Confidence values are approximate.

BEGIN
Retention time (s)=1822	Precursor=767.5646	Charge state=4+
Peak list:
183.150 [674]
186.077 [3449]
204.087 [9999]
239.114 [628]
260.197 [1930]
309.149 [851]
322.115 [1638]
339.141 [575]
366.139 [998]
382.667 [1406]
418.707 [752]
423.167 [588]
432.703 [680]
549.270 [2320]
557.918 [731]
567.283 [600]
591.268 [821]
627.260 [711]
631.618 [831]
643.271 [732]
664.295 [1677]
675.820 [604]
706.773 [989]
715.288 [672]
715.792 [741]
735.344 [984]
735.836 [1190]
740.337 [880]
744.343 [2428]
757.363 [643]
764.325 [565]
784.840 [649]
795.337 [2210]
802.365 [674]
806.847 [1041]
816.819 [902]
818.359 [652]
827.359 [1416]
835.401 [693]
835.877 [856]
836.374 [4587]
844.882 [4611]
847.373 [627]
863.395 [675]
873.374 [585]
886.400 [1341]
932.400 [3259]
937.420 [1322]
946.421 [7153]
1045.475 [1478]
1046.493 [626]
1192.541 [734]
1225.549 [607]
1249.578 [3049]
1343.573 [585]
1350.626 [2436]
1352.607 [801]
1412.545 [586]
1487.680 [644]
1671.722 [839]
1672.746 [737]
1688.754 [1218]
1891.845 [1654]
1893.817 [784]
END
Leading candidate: SN[Glycan:HexNAc2Hex6]HTGFLHMDC[Carbamidomethyl]EIK [probable, 90%]
PTMs: an N-glycan of composition HexNAc2Hex6 on N2 and carbamidomethylation on C11 | Share of listed intensity explained: 68% | Cleavages seen: 10 of 13 | Source protein: Inactive rhomboid protein 2 (RHBDF2, Q6PJF5) | Residues: 583-596 | Organism: Homo sapiens | Order taken from the database: S1-N2, C11-E12, I13-K14
Ions assigned: {"oxonium HexNAc-H2O": 186.077, "oxonium HexNAc": 204.087, "internal HT": 239.114, "y2": 260.197, "b3-NH3": 322.115, "b3": 339.141, "oxonium HexHexNAc": 366.139, "b4-NH3": 423.167, "y4": 549.270, "b6-NH3": 627.260, "y5": 664.295, "y11^2": 675.820, "b12-NH3^2": 706.773, "b12^2": 715.288, "b12^2 13C": 715.792, "y12-H2O^2": 735.344, "y12-NH3^2": 735.836, "b7-NH3": 740.337, "y12^2": 744.343, "b7": 757.363, "y6": 795.337, "Y0^2": 844.882, "y7": 932.400, "Y1^2": 946.421, "y8": 1045.475, "y9": 1192.541, "y10": 1249.578, "y11": 1350.626, "b12-NH3": 1412.545, "y12": 1487.680, "Y0": 1688.754, "Y1": 1891.845}

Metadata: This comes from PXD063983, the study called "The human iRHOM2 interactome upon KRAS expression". The sample is from Homo sapiens. Experimental condition: material: cells (anti-HA immunoprecipitate); genotype: HA-iRhom2 wild type; treatment: KRAS G12V expression; medium: DMEM high glucose with 10% FBS; extract: anti-HA pull-down, on-bead tryptic digest. The protein sample was treated with trypsin for digestion. Mass spectrometer Q Exactive, fragmentation HCD.